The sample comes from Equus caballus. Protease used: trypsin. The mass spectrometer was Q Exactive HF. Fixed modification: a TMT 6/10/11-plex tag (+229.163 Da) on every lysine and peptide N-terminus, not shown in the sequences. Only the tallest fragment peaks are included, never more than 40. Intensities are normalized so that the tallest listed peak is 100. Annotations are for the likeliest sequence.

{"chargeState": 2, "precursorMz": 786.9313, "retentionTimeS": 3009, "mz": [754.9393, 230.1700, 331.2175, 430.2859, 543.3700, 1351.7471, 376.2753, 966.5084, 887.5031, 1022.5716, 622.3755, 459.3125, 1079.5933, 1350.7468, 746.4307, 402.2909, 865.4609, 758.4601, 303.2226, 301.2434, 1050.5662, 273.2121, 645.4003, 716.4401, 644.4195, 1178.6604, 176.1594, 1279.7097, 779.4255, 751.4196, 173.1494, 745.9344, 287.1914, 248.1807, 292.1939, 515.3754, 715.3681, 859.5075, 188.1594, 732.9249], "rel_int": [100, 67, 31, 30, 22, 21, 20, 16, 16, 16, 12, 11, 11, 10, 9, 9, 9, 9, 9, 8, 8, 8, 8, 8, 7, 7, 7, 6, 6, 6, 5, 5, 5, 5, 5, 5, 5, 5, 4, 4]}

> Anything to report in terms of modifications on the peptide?
Yes. On the peptide: oxidation on M8.

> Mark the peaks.
376.2753 (y1 +K); 331.2175 (b1 +T); 430.2859 (b2 +V); 543.3700 (b3 +I); 644.4195 (b4 +T); 758.4601 (b5 +N); 887.5031 (b6 +E); 1050.5662 (b7 +Y); 459.3125 (y2-64); 622.3755 (y3-64); 751.4196 (y4-64); 865.4609 (y5-64); 966.5084 (y6-64); 1079.5933 (y7-64); 1178.6604 (y8-64); 303.2226 (a1); 402.2909 (a2); 515.3754 (a3); 859.5075 (a6); 1022.5716 (a7); 754.9393 (precursor-64^2+); 230.1700 (intact tag)

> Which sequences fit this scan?
TVITNEYM(+15.99)K
Match confidence: very strong, 98%

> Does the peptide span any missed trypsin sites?
It has none.